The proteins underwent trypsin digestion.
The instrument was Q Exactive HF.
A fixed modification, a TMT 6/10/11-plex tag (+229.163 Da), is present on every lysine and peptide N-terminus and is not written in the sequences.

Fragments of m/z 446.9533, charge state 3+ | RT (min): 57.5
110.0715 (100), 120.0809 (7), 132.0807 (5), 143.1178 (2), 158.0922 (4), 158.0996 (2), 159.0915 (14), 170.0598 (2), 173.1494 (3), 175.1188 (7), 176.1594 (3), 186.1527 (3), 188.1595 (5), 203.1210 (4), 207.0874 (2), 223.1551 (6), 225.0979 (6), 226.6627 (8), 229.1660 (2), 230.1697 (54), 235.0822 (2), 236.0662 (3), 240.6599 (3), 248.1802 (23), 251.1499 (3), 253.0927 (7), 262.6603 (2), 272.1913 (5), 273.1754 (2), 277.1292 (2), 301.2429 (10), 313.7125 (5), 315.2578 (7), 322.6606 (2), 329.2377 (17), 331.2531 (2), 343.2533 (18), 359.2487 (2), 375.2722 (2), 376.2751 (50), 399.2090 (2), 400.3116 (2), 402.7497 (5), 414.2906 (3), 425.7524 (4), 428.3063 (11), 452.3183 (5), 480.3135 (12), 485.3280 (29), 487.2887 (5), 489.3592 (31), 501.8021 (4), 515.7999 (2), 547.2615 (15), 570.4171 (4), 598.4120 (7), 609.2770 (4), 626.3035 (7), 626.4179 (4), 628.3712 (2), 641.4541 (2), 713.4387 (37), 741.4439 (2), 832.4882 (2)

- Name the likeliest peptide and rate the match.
  VVGIDHIK
Estimated probability: 0.99

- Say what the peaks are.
  * 110.0715 = imm(H)
* 223.1551 = internal HI-CO
* 225.0979 = internal DH-CO
* 230.1697 = cleaved tag
* 251.1499 = internal HI
* 253.0927 = internal DH
* 301.2429 = a1
* 313.7125 = y3++
* 329.2377 = b1
* 359.2487 = y1-NH3
* 376.2751 = y1
* 400.3116 = a2
* 425.7524 = b6++
* 428.3063 = b2
* 485.3280 = b3
* 489.3592 = y2
* 570.4171 = a4
* 598.4120 = b4
* 626.4179 = y3
* 713.4387 = b5
* 741.4439 = y4
* 832.4882 = b6-H2O

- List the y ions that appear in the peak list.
  y1, y2, y3 and y4.

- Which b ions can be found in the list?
  b1, b2, b3, b4, b5 and b6.

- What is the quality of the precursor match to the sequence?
  The computed m/z is 446.9552; the error is therefore -4.2 ppm.

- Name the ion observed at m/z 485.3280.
  Identity of m/z 485.3280: b3 - the first 3 residues (VVG), charge 1+.